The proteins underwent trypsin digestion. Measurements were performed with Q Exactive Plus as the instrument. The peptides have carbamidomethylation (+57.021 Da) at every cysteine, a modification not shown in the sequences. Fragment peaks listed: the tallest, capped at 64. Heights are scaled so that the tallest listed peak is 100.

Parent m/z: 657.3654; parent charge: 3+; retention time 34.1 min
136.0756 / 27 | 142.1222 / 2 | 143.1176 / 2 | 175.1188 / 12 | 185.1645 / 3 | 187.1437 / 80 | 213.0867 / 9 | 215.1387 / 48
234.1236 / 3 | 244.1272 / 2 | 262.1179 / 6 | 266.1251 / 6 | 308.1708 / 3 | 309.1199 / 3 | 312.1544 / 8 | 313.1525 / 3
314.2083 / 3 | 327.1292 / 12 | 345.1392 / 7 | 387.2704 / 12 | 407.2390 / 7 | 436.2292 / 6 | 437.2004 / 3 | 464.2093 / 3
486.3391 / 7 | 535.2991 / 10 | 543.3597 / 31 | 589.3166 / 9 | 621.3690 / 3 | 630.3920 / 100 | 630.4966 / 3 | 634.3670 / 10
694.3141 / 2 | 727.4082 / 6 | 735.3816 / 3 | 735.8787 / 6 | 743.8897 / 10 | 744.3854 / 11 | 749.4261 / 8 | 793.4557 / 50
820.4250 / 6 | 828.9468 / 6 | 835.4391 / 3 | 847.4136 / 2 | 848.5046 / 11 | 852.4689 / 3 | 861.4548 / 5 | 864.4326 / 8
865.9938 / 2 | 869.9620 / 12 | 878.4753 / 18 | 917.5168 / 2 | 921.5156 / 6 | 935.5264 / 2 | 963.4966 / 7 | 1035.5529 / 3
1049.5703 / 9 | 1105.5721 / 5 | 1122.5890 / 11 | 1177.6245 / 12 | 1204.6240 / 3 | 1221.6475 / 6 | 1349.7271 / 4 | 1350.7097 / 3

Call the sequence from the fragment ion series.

The 3+ precursor at m/z 657.3654 corresponds to a neutral mass of 1969.074 Da.

y ladder as read from the C-terminus, with water plus a proton (19.018) as the base:
y1 175.1188: +156.1010 = R
y3 387.2704: +212.1516 = a gap, perhaps L/I + V
y4 486.3391: +99.0687 = V
y5 543.3597: +57.0206 = G
y6 630.3920: +87.0323 = S
y7 793.4557: +163.0637 = Y
y8 921.5156: +128.0599 = Q
y9 1035.5529: +114.0373 = N
y10 1122.5890: +87.0361 = S
y11 1221.6475: +99.0585 = V
Between the last y ion and the whole peptide (MH+): 748.43 = a gap, not read here

Here is the b series, read from the N-terminus and starting from a proton (1.007):
b2 215.1387: +214.1314 = a gap, perhaps L/I + T
b3 314.2083: +99.0696 = V
b? 621.3690: +307.1607 = a gap, not read here
b? 749.4261: +128.0571 = Q
b? 848.5046: +99.0785 = V
b? 935.5264: +87.0218 = S
b? 1049.5703: +114.0439 = N
b? 1177.6245: +128.0542 = Q

So far the sequence reads <214.1314>V<307.1607>QVSNQYSGV<212.1516>R, with masses in place of the unread parts.

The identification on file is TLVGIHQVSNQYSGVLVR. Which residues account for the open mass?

214.1314: TL, 214.132 by calculation
307.1607: GIH, 307.164 by calculation
212.1516: LV, 212.152 by calculation
The peptide's calculated mass is 1969.075 Da.

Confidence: 99%
Fragment matches: Imm-Y (136.0756), y1 (175.1188), a2 (187.1437), b2 (215.1387), internal-SGV (244.1272), internal-HQ (266.1251), internal-GIH (308.1708), b3 (314.2083), y3 (387.2704), internal-VGIH (407.2390), internal-GIHQ (436.2292), y4 (486.3391), y5 (543.3597), b11²⁺ (589.3166), b6 (621.3690), y6 (630.3920), y13-NH3²⁺ (735.3816), y13²⁺ (743.8897), y13²⁺ M+1 (744.3854), b7 (749.4261), y7 (793.4557), y15-NH3²⁺ (820.4250), y15²⁺ (828.9468), b8 (848.5046), y16-NH3²⁺ (869.9620), y16²⁺ (878.4753), b9-H2O (917.5168), y8 (921.5156), b9 (935.5264), y9 (1035.5529), b10 (1049.5703), y10-NH3 (1105.5721), y10 (1122.5890), b11 (1177.6245), y11-NH3 (1204.6240), y11 (1221.6475), y12 (1349.7271)